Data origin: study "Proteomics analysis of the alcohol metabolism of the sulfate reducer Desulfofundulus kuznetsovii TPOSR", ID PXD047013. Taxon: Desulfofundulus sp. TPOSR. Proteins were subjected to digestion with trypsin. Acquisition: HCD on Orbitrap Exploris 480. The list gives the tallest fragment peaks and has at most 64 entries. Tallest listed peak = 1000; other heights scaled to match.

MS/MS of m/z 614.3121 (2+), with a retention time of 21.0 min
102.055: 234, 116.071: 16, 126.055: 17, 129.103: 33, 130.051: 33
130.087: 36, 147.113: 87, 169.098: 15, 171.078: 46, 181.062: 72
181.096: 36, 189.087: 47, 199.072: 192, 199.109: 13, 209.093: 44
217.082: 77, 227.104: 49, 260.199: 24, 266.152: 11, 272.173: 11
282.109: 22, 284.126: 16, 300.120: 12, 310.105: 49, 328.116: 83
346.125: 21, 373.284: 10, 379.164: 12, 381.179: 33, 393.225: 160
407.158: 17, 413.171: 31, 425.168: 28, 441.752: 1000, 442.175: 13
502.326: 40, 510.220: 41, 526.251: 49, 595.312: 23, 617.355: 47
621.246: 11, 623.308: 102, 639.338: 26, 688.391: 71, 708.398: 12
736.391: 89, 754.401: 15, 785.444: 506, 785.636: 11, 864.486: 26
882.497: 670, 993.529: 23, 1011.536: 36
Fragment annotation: 147.113 -> y1 +K, 260.199 -> y2 +I, 373.284 -> y3 +I, 502.326 -> y4 +E, 617.355 -> y5 +D, 688.391 -> y6 +A, 785.444 -> y7 +P, 393.225 -> y7^2+, 882.497 -> y8 +P, 441.752 -> y8^2+, 1011.536 -> y9 +E, 217.082 -> b2 +ES, 346.125 -> b3 +E, 129.103 -> y1-H2O, 130.087 -> y1-NH3, 864.486 -> y8-H2O, 993.529 -> y9-H2O, 199.072 -> b2-H2O, 328.116 -> b3-H2O, 425.168 -> b4-H2O, 102.055 -> a1, 189.087 -> a2, 169.098 -> PA internal, 199.109 -> EP-CO internal, 209.093 -> EP-H2O internal, 227.104 -> EP internal, 266.152 -> PPA internal, 284.126 -> PAD internal, 381.179 -> PPAD internal, 413.171 -> PADE internal, 510.220 -> PPADE internal, 526.251 -> PADEI internal, 623.308 -> PPADEI internal, 639.338 -> PADEII internal
Matches:
  ESEPPADEIIK | 99%
Monoisotopic mass: 1226.6030 Da | Share of listed intensity explained: 88% | Backbone bonds with an ion: 9 of 10 | Protein: Putative adenylylsulfate reductase-associated electron transfer protein QmoB (SAMN02745219_03060, A0A1M6L585) | Order taken from the database: E1-S2